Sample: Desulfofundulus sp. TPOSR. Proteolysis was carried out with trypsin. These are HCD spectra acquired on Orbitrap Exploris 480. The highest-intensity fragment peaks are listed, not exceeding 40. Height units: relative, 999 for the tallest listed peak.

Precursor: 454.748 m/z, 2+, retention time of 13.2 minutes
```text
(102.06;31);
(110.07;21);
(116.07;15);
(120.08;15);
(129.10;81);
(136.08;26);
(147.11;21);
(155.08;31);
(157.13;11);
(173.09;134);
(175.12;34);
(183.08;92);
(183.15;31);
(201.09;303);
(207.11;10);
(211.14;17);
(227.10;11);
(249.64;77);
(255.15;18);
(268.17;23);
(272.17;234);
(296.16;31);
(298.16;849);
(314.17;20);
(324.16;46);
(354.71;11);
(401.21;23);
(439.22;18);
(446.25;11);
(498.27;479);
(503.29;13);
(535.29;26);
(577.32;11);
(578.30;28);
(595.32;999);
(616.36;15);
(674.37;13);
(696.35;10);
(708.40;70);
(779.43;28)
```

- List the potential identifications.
  EALPPEPR (almost certain, 99%)

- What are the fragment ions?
  102.06 = a_1, 173.09 = a_2, 175.12 = y_1, 183.08 = b_2-H2O, 183.15 = internal-LP-CO, 201.09 = b_2, 211.14 = internal-LP, 227.10 = internal-PE, 249.64 = y_4++, 255.15 = y_2-NH3, 272.17 = y_2, 296.16 = b_3-H2O, 298.16 = y_5++, 314.17 = b_3, 324.16 = internal-PPE, 354.71 = y_6++, 401.21 = y_3, 498.27 = y_4, 578.30 = y_5-NH3, 595.32 = y_5, 708.40 = y_6

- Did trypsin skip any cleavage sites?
  Missed cleavages: none.

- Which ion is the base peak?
  The ion y_5 accounts for m/z 595.32: the last 5 residues (PPEPR), charge 1+.